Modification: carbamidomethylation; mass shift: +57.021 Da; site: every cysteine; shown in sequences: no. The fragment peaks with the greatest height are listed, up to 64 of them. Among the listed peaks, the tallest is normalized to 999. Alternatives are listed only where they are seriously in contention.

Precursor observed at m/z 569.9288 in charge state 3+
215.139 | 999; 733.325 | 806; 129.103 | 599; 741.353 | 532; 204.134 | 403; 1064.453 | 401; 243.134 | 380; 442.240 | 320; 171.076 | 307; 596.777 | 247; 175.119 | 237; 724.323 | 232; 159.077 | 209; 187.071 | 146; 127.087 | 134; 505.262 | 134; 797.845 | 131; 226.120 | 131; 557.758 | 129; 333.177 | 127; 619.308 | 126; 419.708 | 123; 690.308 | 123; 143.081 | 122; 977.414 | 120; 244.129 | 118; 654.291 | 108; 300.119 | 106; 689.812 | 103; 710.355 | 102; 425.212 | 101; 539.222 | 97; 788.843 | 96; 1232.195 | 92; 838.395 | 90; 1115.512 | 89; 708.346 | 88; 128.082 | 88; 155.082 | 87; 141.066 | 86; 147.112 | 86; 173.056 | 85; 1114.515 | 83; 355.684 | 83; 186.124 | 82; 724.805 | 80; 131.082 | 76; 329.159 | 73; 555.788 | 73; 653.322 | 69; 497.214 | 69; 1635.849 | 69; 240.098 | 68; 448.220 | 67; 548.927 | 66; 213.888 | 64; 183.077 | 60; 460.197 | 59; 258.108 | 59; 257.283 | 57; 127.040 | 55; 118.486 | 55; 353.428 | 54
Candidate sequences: {"LESADKSDQN[+0.9840]NTAEGK": "low, 55%", "LESADKSDQ[+0.9840]NNTAEGK": "very low, 35%"}
Positional isomers that this scan does not fully resolve.
Protein: THUMP domain-containing protein 1 (THUMPD1, Q9NXG2)
Protein positions: 289-304
Peak assignments for the leading candidate: {"y1": 147.11, "y2": 204.13, "y3": 333.18, "y5": 505.26, "y6": 619.31, "y9": 977.41, "y10": 1064.45, "y11²⁺": 596.78, "y12²⁺": 654.29, "y13²⁺": 689.81, "y14²⁺": 733.33, "y15²⁺": 797.85, "b2": 243.13, "y1-H2O": 129.10, "y2-H2O": 186.12, "y5-H2O²⁺": 244.13, "y14-H2O²⁺": 724.32, "y14-NH3²⁺": 724.81, "y15-H2O²⁺": 788.84, "a2": 215.14, "int(SA-CO)": 131.08, "int(SA-H2O)": 141.07, "int(SA)": 159.08, "int(AD)": 187.07, "int(AEG-H2O)": 240.10, "int(AEG)": 258.11, "y13²⁺ isotope": 690.31}

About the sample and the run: The sample comes from Homo sapiens. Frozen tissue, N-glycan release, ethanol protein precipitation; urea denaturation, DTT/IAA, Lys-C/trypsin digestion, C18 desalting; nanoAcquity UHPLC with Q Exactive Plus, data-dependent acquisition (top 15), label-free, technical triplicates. Sample details: material: lung tissue; clinical group: lung adenocarcinoma tumor; method: nanoLC-MS/MS, Q Exactive Plus, data-dependent, label-free. The protease used was trypsin. Method used for fragmentation: HCD.